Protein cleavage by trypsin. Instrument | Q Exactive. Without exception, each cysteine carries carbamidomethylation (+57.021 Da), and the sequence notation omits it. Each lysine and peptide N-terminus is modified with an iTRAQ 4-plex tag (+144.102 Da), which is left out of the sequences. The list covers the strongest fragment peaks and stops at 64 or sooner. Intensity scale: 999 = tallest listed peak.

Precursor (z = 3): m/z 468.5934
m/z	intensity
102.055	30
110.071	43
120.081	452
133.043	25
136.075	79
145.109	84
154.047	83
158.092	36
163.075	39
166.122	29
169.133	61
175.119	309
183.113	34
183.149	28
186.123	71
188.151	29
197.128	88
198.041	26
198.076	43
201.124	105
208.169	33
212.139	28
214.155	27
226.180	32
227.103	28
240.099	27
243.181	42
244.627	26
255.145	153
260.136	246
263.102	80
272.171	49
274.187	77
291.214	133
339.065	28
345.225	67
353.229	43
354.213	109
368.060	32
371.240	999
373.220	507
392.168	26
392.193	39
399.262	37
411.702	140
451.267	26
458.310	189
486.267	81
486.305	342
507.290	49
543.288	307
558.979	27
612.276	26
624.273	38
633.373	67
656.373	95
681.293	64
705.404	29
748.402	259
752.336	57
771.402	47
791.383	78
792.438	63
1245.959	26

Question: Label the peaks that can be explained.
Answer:
mz,ion
175.12,y1+ +R
274.19,y2+ +V
371.24,y3+ +P
186.12,y3++
486.27,y4+ +D
543.29,y5+ +G
656.37,y6+ +L
771.40,y7+ +D
260.14,b1+ +D
373.22,b2+ +L
486.31,b3+ +I
633.37,b4+ +F
748.40,b5+ +D
158.09,y1-NH3+
353.23,y3-H2O+
354.21,y3-NH3+
345.23,a2+
458.31,a3+
169.13,int(PV-CO)
197.13,int(PV)
263.10,int(FD)
120.08,immonium F
145.11,tag ion

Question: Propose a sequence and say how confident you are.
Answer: DLIFDLGDPVR (very high, 99%)

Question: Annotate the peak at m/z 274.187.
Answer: The peak at m/z 274.187 is the ion y2+, which here means the last 2 residues (VR), charge 1+.